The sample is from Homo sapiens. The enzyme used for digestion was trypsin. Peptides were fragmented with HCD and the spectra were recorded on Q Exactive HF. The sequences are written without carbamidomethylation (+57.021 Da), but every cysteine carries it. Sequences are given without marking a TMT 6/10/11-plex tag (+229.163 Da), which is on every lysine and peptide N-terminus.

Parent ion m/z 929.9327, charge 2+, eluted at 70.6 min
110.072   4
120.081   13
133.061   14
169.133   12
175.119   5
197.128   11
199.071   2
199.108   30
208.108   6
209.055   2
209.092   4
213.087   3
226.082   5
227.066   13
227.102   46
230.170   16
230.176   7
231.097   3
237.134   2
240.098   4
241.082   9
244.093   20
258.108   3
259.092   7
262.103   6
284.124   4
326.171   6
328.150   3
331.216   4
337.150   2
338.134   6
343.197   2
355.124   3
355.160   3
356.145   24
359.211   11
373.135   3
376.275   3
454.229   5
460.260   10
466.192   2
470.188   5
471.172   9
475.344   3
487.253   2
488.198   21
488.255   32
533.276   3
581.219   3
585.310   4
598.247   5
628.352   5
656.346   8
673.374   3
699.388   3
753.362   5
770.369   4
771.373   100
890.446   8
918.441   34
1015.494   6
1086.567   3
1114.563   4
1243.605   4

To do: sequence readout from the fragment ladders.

The precursor sits at m/z 929.9327 with charge 2+, so the neutral mass is 1857.851 Da.

y series read C-terminus first; origin at water plus a proton (19.018):
y1 133.061: +114.043 = N
y2 262.103: +129.042 = E
y4 488.198: +226.095 = maybe E + P; order not shown
Beyond the last y ion, up to the whole peptide (MH+): 1370.66 = a gap, left open

We read the b series from the N-terminus, starting from a proton (1.007):
b1 359.211: +358.204 = E with the terminal +229.16
b2 488.255: +129.044 = E
b3 585.310: +97.055 = P
b4 656.346: +71.036 = A
b5 771.373: +115.027 = D
b6 918.441: +147.068 = F
b7 1015.494: +97.053 = P
b8 1114.563: +99.069 = V
b9 1243.605: +129.042 = E

Given the precursor mass, the b ion at 1243.605 and the y ion at 488.198 break bonds that are 128.06 apart: Q

Result: EEPADFPVEQ<226.095>EN, incomplete where a mass is shown.

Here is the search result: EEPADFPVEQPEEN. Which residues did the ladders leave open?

- PE: calculated 226.095, observed 226.095
The whole peptide comes to 1857.847 Da, against 1857.851 measured.

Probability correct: 99%
Ions assigned: 133.061 = y1; 262.103 = y2; 488.198 = y4; 359.211 = b1; 488.255 = b2; 585.310 = b3; 656.346 = b4; 771.373 = b5; 918.441 = b6; 1015.494 = b7; 1114.563 = b8; 1243.605 = b9; 244.093 = y2-H2O; 373.135 = y3-H2O; 470.188 = y4-H2O; 471.172 = y4-NH3; 598.247 = y5-H2O; 753.362 = b5-H2O; 331.216 = a1; 460.260 = a2; 628.352 = a4; 890.446 = a6; 1086.567 = a8; 169.133 = internal-PV-CO; 197.128 = internal-PV; 199.108 = internal-EP-CO; 209.092 = internal-EP-H2O; 227.102 = internal-EP; 231.097 = internal-EE-CO; 240.098 = internal-EQ-H2O; 241.082 = internal-EE-H2O; 258.108 = internal-EQ; 259.092 = internal-EE; 284.124 = internal-PAD; 326.171 = internal-PVE; 337.150 = internal-EQP-H2O; 338.134 = internal-PEE-H2O; 355.160 = internal-EQP; 356.145 = internal-PEE; 454.229 = internal-PVEQ; 120.081 = immonium F; 230.170 = tag ion